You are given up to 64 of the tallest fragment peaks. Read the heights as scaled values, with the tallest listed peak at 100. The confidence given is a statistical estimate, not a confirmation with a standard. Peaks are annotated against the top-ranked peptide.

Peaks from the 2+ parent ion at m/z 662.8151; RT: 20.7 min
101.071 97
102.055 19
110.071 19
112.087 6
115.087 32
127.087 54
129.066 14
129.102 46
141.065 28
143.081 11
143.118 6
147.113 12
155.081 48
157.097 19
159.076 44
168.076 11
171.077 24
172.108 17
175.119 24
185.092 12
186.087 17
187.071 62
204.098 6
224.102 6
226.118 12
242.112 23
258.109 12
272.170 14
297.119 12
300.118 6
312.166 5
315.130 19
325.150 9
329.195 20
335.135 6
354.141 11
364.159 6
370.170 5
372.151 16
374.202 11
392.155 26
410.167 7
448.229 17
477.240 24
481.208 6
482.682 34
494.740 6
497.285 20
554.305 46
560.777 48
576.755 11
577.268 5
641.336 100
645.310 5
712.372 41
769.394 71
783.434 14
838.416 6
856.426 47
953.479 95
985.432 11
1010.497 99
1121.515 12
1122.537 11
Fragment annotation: 101.071 immonium Q, 102.055 immonium E, 112.087 immonium R-NH3, 127.087 internal-GP-CO, 129.066 internal-GA, 155.081 internal-GP, 157.097 internal-PS-CO, 159.076 a2+, 175.119 y1+, 185.092 internal-PS, 186.087 internal-QG, 187.071 b2+, 224.102 internal-GPS-H2O, 226.118 internal-GPA, 242.112 internal-GPS, 258.109 internal-EQ, 272.170 y2+, 297.119 b3-H2O+, 312.166 y3-NH3+, 315.130 b3+, 329.195 y3+, 354.141 b4-H2O+, 370.170 internal-QGPS, 372.151 b4+, 477.240 y11++, 497.285 y5+, 554.305 y6+, 560.777 y13-H2O++, 641.336 y7+, 712.372 y8+, 769.394 y9+, 838.416 y10-H2O+, 856.426 y10+, 953.479 y11+, 1010.497 y12+
Ranking:
  GEQGPSGASGPAGPR | 99%
Mass error: -0.8 ppm
Intensity explained: 74%
Bonds covered: 12 of 14
Protein match: Collagen alpha-1(I) chain (COL1A1, P02452)
Protein positions: 1127-1141
Species: Homo sapiens
Specificity: one end was not made by the enzyme
Residues the ladder does not order: G1-E2, P11-A12

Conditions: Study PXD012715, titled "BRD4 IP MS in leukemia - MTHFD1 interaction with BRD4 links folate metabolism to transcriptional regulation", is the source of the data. Origin (species): Homo sapiens. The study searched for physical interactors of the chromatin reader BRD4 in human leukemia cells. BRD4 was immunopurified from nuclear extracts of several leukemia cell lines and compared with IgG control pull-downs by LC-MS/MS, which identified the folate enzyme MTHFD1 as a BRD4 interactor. Experimental condition: material: nuclear extract of leukemia cells; treatment: IgG control pull-down; extract: BRD4 immunopurification, on-bead digest. Digestion enzyme: trypsin. Which instrument and fragmentation? Q Exactive and HCD.